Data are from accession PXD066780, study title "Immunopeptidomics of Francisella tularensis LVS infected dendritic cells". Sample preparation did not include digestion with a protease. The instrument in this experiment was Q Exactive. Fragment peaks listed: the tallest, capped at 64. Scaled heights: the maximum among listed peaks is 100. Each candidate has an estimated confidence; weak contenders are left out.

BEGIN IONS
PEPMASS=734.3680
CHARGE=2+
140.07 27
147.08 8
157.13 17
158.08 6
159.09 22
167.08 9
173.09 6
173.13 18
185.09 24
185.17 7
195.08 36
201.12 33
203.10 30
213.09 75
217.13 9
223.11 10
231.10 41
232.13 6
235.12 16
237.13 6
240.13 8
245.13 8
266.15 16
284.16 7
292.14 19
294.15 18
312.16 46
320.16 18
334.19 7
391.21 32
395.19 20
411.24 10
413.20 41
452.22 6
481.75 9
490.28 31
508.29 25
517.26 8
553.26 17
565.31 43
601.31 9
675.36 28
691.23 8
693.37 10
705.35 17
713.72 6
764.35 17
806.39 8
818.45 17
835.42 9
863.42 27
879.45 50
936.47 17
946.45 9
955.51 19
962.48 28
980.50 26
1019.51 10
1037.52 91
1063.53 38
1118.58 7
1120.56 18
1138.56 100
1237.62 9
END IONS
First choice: ETVTGTWQGPHVVG
ID confidence: near certain, 99%
PTMs: none
Matched intensity: 59%
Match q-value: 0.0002
Protein: Insulin-like growth factor-binding protein 3 receptor (Tmem219, Q9D123)
Protein positions: 74-87
Taxon: Mus musculus
Stretches of unproven order: E1-T2, H11-G14
Ions assigned: [(1138.56, "y11"), (1037.52, "y10"), (213.09, "b2-H2O"), (879.45, "y8"), (312.16, "b3-H2O"), (565.31, "y6"), (231.10, "b2"), (413.20, "b4-H2O"), (201.12, "internal-TV"), (391.21, "internal-GPHV"), (203.10, "a2"), (962.48, "y9-H2O"), (980.50, "y9"), (508.29, "y5"), (159.09, "Imm-W"), (292.14, "internal-GPH"), (1120.56, "y11-H2O"), (173.13, "internal-TV-CO"), (235.12, "internal-PH"), (693.37, "y7"), (1019.51, "y10-H2O"), (411.24, "y4"), (481.75, "y9-H2O++"), (1237.62, "y12"), (334.19, "internal-PHV"), (237.13, "internal-HV")]